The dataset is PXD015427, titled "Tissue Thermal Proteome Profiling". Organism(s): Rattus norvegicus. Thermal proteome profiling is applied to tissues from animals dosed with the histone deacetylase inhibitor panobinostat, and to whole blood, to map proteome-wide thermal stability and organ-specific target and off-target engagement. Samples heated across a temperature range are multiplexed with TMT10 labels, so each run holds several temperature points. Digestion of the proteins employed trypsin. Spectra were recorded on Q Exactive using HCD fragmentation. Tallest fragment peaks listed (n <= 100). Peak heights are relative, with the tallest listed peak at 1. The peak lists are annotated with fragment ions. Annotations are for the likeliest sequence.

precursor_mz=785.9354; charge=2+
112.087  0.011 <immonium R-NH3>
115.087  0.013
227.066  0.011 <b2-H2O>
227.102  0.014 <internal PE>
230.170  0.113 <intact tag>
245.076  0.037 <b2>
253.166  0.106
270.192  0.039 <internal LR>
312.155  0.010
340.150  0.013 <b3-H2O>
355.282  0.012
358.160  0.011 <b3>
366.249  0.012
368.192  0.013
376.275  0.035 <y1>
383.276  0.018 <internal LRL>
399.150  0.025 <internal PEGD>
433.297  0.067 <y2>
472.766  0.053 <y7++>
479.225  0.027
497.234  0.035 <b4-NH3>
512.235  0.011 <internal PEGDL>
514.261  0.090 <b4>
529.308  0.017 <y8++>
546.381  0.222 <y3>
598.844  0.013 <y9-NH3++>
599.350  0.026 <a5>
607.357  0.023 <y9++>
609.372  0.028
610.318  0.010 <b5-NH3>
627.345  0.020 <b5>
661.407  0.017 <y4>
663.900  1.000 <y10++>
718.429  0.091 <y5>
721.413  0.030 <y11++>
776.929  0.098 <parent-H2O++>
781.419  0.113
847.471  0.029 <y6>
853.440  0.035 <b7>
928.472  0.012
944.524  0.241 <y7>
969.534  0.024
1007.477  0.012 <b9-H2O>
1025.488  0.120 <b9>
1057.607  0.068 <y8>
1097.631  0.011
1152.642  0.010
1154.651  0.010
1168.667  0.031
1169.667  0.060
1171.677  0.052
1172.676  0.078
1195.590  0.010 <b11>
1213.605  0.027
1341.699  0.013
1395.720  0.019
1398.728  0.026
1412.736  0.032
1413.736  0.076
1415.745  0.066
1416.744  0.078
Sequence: EDLRLPEGDLGK(tmt) [high, 99%]
PTMs: a TMT 6/10/11-plex tag on K12; Chemical formula: C65[13C]4H116N17[15N]O23; Calculated monoisotopic mass: 1569.8565 Da; Precursor mass error: -0.2 ppm